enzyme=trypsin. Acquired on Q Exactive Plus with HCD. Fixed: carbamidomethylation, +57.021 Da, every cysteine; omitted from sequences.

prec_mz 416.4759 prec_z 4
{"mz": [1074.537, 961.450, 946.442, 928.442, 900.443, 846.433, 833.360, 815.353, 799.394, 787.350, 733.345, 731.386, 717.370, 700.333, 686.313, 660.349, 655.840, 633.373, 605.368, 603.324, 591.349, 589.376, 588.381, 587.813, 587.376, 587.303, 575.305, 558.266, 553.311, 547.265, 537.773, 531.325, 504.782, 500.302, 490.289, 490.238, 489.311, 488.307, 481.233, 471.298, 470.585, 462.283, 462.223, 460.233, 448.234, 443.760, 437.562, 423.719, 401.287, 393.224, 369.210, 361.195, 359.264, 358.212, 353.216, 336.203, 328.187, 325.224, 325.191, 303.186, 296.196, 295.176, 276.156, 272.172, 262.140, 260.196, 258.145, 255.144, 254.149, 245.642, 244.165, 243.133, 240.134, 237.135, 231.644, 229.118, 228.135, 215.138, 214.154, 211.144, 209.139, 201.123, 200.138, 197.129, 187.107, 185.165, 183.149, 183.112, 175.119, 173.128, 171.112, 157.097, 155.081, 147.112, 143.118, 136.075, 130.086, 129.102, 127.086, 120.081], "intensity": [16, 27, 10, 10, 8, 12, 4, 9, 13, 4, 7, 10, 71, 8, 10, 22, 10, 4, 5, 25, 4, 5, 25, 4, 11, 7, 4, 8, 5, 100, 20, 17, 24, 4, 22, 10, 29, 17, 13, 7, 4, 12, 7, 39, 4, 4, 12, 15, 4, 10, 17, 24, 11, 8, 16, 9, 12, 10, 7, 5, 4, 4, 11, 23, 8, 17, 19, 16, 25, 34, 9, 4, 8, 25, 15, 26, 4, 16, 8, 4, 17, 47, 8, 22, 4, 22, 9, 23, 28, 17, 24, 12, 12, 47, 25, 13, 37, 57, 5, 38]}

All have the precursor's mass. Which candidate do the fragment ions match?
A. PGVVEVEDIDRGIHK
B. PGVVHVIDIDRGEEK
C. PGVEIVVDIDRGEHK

PGVVHVIDIDRGEEK, listed as B. For the b and y ions, the match counts are 7 for A, 19 for B and 4 for C.

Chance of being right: 99%
Peak annotations: 147.112: y1 +K, 276.156: y2 +E, 462.223: y4 +GE, 733.345: y6 +DR, 846.433: y7 +I, 423.719: y7++, 961.450: y8 +D, 481.233: y8++, 1074.537: y9 +I, 537.773: y9++, 587.303: y10++ +V, 655.840: y11++ +H, 437.562: y11+++, 470.585: y12+++ +V, 155.081: b2 +PG, 254.149: b3 +V, 353.216: b4 +V, 245.642: b5++ +H, 295.176: b6++ +V, 129.102: y1-H2O, 130.086: y1-NH3, 258.145: y2-H2O, 127.086: a2, 325.224: a4, 328.187: int(VID), 336.203: int(VVH), 393.224: int(GVVH)